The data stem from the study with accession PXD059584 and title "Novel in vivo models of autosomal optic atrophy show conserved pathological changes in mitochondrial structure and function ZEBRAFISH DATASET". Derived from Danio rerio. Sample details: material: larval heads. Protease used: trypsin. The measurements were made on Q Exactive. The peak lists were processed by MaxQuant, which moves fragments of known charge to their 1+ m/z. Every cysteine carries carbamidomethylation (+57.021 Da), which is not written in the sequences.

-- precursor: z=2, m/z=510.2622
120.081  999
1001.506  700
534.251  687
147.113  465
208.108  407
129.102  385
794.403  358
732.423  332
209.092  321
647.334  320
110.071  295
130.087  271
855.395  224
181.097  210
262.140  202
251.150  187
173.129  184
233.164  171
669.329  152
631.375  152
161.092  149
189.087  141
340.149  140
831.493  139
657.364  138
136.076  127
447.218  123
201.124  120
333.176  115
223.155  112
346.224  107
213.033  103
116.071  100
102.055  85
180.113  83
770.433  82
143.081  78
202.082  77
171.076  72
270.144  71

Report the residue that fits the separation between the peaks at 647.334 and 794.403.
Gap of 147.069 observed, consistent with residue mass 147.068 for phenylalanine (F).

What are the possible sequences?
* QPFLSNADK [confident, 99%]

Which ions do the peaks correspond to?
imm. F 120.08
y5 534.25
y1 147.11
b2-H2O 208.11
y1-H2O 129.10
y7 794.40
b2-NH3 209.09
y6 647.33
y1-NH3 130.09
b8-H2O 855.40
y2 262.14
int LS-CO 173.13
b6-H2O 669.33
y4 447.22
int LS 201.12
y3 333.18
int SN 202.08